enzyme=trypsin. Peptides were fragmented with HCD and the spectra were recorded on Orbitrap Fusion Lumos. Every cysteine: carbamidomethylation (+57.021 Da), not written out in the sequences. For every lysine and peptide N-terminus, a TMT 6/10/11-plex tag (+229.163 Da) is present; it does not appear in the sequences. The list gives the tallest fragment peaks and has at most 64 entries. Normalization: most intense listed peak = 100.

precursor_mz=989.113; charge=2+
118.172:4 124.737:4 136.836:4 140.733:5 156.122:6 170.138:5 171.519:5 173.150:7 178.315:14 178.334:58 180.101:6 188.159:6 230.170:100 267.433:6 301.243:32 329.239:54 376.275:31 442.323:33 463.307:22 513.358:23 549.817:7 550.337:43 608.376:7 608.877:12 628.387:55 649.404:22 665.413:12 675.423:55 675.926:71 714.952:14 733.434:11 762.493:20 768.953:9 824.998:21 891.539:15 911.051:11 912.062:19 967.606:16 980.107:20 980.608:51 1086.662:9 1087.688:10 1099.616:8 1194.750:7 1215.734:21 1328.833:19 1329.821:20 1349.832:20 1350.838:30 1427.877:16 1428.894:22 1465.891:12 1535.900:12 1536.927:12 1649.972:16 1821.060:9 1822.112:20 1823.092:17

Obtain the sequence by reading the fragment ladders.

Precursor m/z 989.113, charge 2+, neutral mass 1976.211 Da.

The y series is read from the C-terminus and starts from water plus a proton (19.018):
y1 376.275: +357.257 = K(+229.16)
y2 463.307: +87.032 = S
y3 550.337: +87.030 = S
y4 649.404: +99.067 = V
y5 762.493: +113.089 = L/I
y6 891.539: +129.046 = E
y8 1349.832: +458.293 = possibly K(+229.16) + T
y? 1535.900: +186.068 = possibly W, or A + D, or E + G
Delta mass, final y ion to intact peptide (MH+): 441.32 = possibly L/I + V, after taking off the terminal +229.16

Take a proton (1.007) as the start and read the b series from the N-terminus:
b1 329.239: +328.232 = V with the terminal +229.16
b2 442.323: +113.084 = L/I
b3 513.358: +71.035 = A
b4 628.387: +115.029 = D
b? 1215.734: +587.347 = a stretch that the mass alone does not identify
b? 1427.877: +212.143 = possibly L/I + V
MH+ minus water minus the last b ion: 531.33 = a stretch that the mass alone does not identify

These steps get as far as VLAD[458.293 Da]ELVSSK, leaving the gaps open. L = Leu or Ile.

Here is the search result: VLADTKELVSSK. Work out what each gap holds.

458.293 = TK[+229.1629] (calculated 458.306)
Peptide mass: 1976.213 Da (calculated).

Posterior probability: 0.99
Assigned peaks: 230.170 is tag ion, 675.926 is y8++ M+1, 675.423 is y8++, 628.387 is b4, 329.239 is b1, 980.608 is prec-NH3++, 550.337 is y3, 442.323 is b2, 301.243 is a1, 376.275 is y1, 1350.838 is y8 M+1, 513.358 is b3, 649.404 is y4, 463.307 is y2, 1215.734 is b7, 824.998 is y11++, 980.107 is prec-H2O++, 762.493 is y5, 1349.832 is y8, 1427.877 is b9, 891.539 is y6, 1535.900 is y10, 608.376 is b7++